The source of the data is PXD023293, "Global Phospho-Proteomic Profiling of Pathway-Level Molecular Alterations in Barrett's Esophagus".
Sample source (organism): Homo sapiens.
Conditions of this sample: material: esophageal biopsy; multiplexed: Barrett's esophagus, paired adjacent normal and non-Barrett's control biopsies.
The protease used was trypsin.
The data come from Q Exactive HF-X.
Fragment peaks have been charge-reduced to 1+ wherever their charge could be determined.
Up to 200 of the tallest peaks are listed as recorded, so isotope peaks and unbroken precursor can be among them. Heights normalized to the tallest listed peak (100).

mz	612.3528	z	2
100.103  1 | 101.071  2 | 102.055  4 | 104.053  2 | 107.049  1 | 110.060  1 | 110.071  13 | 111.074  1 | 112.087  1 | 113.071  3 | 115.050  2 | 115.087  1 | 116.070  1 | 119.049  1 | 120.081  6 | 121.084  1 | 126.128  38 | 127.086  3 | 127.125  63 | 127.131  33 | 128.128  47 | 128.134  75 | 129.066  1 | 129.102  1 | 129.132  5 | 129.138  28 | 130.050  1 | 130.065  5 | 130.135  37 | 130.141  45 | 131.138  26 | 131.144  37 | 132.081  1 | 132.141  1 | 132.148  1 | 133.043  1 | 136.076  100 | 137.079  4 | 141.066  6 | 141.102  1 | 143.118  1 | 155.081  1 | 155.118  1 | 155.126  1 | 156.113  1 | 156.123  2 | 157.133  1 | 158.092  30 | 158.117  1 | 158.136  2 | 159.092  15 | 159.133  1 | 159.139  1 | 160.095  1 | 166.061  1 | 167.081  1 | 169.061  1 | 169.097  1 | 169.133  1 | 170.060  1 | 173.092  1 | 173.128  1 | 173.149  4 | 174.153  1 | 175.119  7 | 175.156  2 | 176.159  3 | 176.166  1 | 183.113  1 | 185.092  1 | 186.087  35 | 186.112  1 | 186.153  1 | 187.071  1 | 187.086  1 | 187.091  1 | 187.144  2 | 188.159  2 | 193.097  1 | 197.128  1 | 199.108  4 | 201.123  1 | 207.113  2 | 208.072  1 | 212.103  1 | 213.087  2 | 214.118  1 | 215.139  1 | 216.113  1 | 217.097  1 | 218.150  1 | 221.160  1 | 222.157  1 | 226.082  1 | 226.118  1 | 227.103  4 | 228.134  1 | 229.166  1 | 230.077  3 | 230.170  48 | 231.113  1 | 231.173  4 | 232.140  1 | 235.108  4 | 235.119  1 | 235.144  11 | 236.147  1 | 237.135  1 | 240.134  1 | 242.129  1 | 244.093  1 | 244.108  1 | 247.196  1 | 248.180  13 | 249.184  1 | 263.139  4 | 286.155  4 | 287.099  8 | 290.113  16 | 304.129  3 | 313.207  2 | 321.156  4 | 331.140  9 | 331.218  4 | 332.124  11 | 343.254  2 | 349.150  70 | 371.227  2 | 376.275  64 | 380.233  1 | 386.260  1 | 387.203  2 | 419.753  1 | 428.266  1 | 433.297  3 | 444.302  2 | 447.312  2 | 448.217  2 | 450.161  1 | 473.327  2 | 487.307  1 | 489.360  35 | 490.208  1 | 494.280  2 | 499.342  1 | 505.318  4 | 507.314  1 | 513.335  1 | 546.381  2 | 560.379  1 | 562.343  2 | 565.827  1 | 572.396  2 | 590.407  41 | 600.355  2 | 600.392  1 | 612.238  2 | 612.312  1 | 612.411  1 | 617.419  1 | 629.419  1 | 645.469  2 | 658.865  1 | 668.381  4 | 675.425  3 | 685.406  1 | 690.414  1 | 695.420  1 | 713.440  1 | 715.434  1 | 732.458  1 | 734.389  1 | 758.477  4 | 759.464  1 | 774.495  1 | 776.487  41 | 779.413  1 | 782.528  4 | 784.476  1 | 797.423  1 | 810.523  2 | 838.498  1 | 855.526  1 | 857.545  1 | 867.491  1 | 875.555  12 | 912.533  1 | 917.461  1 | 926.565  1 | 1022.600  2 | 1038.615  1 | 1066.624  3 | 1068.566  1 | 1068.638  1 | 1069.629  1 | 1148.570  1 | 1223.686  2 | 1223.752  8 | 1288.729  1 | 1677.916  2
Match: NAYVWTLK(tmt) - secure, 99%
Mass error: -0.2 ppm
Backbone bonds with an ion: 6 of 7
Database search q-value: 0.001
Protein match: Actin-related protein 2/3 complex subunit 1B (ARPC1B, O15143)
Taxon: Homo sapiens
Measured neutral mass: 1222.691 Da
Residues whose order the peaks leave open: N1-A2
Fragment matches: reporter ion at 126.128, reporter ion at 127.125, reporter ion at 127.131, reporter ion at 128.128, reporter ion at 128.134, reporter ion at 129.132, reporter ion at 129.138, reporter ion at 130.135, reporter ion at 130.141, reporter ion at 131.138, reporter ion at 131.144, reporter ion isotope at 132.141, reporter ion isotope at 132.148, imm Y at 136.076, imm Y isotope at 137.079, a2 at 158.092, imm W at 159.092, imm W isotope at 160.095, b2-NH3 at 169.061, b2 at 186.087, int TL-CO at 187.144, int TL-H2O at 197.128, int AY-CO at 207.113, int TL at 215.139, cleaved tag at 230.170, cleaved tag isotope at 231.173, int AY at 235.108, int YV-CO at 235.144, int YV-CO isotope at 236.147, int YV at 263.139, int VW at 286.155, a3 at 321.156, b3-H2O at 331.140, b3-NH3 at 332.124, b3 at 349.150, y1 at 376.275, y4-NH3^2+ at 380.233, int VWT at 387.203, b4 at 448.217, y2 at 489.360, y3-H2O at 572.396, y3 at 590.407, y4-H2O at 758.477, y4-NH3 at 759.464, y4 at 776.487, y5-H2O at 857.545, y5 at 875.555, y6 at 1038.615